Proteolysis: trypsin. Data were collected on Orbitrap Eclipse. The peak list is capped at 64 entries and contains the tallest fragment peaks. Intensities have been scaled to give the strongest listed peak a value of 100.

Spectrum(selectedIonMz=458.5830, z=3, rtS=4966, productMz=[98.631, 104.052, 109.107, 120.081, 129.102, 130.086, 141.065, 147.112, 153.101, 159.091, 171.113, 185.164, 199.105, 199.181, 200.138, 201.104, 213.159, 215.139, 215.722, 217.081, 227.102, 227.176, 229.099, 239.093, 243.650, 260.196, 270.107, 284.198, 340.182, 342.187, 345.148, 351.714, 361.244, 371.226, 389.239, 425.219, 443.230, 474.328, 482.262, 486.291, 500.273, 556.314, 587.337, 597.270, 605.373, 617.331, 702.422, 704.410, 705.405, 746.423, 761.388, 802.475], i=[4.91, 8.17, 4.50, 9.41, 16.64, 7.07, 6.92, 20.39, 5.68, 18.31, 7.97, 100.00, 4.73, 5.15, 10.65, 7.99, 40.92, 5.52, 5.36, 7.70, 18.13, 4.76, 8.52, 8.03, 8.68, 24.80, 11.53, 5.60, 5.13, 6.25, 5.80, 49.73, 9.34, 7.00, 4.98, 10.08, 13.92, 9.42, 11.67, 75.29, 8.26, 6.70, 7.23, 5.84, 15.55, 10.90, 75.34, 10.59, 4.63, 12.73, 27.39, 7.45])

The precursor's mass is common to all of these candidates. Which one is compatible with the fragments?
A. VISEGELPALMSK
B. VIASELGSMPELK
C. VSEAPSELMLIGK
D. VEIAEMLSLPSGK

Result: B, VIASELGSMPELK.

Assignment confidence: firm, 99%
What each peak is: y1 (147.112); y2 (260.196); y3 (389.239); y4 (486.291); y4++ (243.650); y5 (617.331); y7 (761.388); b2 (213.159); b3 (284.198); b4 (371.226); b5 (500.273); y1-H2O (129.102); y1-NH3 (130.086); b5-H2O (482.262); a2 (185.164); LG internal (171.113); MP-CO internal (201.104); SE internal (217.081); PE internal (227.102); MP internal (229.099); imm M (104.052)